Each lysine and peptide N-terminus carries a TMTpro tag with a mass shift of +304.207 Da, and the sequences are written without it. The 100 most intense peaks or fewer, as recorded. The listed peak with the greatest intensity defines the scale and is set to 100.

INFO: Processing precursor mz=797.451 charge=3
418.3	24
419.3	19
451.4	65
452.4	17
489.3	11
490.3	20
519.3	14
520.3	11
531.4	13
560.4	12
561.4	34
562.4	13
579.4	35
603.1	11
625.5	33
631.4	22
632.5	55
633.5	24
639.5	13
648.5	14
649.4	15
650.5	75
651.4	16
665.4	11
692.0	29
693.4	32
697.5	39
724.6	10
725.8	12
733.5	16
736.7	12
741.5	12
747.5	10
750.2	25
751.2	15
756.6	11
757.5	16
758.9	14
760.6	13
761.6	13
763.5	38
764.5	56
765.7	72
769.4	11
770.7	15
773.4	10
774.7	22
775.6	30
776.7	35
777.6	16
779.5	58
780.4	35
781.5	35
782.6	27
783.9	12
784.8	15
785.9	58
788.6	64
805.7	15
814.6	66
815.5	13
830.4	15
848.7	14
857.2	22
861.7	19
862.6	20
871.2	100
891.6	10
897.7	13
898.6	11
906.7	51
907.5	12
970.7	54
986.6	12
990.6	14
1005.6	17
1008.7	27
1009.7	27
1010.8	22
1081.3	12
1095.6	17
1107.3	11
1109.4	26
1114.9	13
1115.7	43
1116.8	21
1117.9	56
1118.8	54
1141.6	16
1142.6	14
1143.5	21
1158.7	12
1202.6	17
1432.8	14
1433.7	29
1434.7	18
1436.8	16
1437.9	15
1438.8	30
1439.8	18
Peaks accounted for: 451.4 y1 +K | 579.4 y2 +Q | 650.5 y3 +A | 763.5 y4 +L | 891.6 y5 +Q | 1005.6 y6 +N | 1158.7 y7 +H[Oxidation] | 648.5 y8++ +H | 692.0 y9++ +S | 765.7 y10++ +F | 418.3 b1 +L | 531.4 b2 +I | 632.5 b3 +T | 760.6 b4 +Q | 1008.7 b6 +TF | 1095.6 b7 +S | 693.4 b9++ +HH[Oxidation] | 814.6 b11++ +NQ | 871.2 b12++ +L | 906.7 b13++ +A | 970.7 b14++ +Q | 561.4 y2-H2O | 990.6 b6-H2O | 452.4 y1 isotope | 651.4 y3 isotope
Peptide matches:
1. LITQTFSHH[Oxidation]NQLAQK: about even
2. LITQTFSH[Oxidation]HNQLAQK: less likely

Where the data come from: The sample is from Homo sapiens. Sample details: strain: HEK293T; material: cultured cells; extract: AHA-labelled newly synthesized proteins, streptavidin enrichment. Peptides were generated by digestion with trypsin. Spectra from Orbitrap Fusion Lumos, fragmentation method CID. Fragments were measured at unit resolution, so match them within 0.5 m/z.